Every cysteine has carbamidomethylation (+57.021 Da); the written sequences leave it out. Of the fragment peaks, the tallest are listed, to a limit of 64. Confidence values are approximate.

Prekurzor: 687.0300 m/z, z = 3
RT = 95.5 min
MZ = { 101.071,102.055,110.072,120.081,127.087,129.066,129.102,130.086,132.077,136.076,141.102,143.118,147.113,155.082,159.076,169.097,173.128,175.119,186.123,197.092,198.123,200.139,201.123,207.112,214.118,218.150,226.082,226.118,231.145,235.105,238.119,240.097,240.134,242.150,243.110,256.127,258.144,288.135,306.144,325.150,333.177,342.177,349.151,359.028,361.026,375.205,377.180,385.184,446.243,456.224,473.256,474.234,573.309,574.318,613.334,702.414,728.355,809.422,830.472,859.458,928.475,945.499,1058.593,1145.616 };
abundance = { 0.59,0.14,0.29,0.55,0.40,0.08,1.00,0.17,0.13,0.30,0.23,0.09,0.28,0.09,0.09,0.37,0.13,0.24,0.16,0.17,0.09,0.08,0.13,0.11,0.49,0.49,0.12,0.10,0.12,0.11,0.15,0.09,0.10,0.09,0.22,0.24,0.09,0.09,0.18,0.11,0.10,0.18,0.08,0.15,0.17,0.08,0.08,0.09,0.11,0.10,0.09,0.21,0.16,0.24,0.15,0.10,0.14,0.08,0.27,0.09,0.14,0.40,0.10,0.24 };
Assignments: 147.113 = y(1) +K | 218.150 = y(2) +A | 333.177 = y(3) +D | 574.318 = y(6) +GAI | 702.414 = y(7) +K | 830.472 = y(9) +GA | 945.499 = y(10) +N[+0.9840] | 473.256 = y(10)²⁺ | 1058.593 = y(11) +L | 1145.616 = y(12) +S | 573.309 = y(12)²⁺ | 859.458 = y(18)²⁺ | 214.118 = b(2) +VN | 342.177 = b(3) +Q | 129.102 = y(1)-H2O | 130.086 = y(1)-NH3 | 200.139 = y(2)-H2O | 201.123 = y(2)-NH3 | 928.475 = y(10)-NH3 | 197.092 = b(2)-NH3 | 325.150 = b(3)-NH3 | 186.123 = a(2) | 238.119 = int PAS-H2O | 240.134 = int AVS-H2O | 242.150 = int GAI | 256.127 = int PAS | 258.144 = int AVS | 288.135 = int ASF-H2O | 306.144 = int ASF | 377.180 = int ASFA | 474.234 = int PASFA | 101.071 = Q immonium | 120.081 = F immonium
Best candidate: VNQPASFAVSLN[+0.9840]GAKGAIDAK (99%)
Modified residues: deamidation on N12; Formula: C90H147N25O30; Theoretical neutral mass: 2058.0746 Da; Precursor error: -3.1 ppm; Intensity explained: 62%; From protein: Filamin-A (FLNA, P21333); Protein positions: 2347-2367; Species: Homo sapiens; Residues whose order the peaks leave open: V1-N2, P4-V9, G13-A14, G16-I18

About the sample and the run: The specimen is from Homo sapiens. Experimental condition: material: peripheral blood mononuclear cells; treatment: inflammatory stimulation; extract: nuclear proteins; method: Q Exactive LC-MS/MS. The digestion used trypsin. Fragmentation: HCD.